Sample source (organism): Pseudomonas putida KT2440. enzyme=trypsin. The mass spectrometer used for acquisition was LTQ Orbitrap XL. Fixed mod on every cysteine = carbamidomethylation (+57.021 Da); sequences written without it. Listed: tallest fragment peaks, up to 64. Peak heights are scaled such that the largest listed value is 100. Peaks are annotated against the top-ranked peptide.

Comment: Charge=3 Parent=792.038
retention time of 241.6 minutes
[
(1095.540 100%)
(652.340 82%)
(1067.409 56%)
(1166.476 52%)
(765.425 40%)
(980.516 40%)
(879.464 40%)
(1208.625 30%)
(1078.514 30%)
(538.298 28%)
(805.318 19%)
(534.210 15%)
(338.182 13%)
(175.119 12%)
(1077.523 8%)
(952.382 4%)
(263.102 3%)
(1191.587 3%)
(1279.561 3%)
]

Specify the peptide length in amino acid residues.
19 residues.

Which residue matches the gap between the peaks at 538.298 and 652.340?
Observed 114.042, residue mass 114.043, matched to asparagine (N).

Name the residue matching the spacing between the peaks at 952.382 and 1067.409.
That is a gap of 115.027, so it matches aspartate (D) (residue mass 115.027).

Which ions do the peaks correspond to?
y1 +R = 175.119; y2 +Y = 338.182; y4 +SL = 538.298; y5 +N = 652.340; y6 +L = 765.425; y7 +N = 879.464; y8 +T = 980.516; y9 +D = 1095.540; y10 +I = 1208.625; b6 = 805.318; b7 +F = 952.382; b8 +D = 1067.409; b8²⁺ = 534.210; b9 +V = 1166.476; b10 +I = 1279.561; y9-H2O = 1077.523; y9-NH3 = 1078.514; FD internal = 263.102

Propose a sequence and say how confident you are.
* MKDDEWFDVIDTNLNSLYR - confident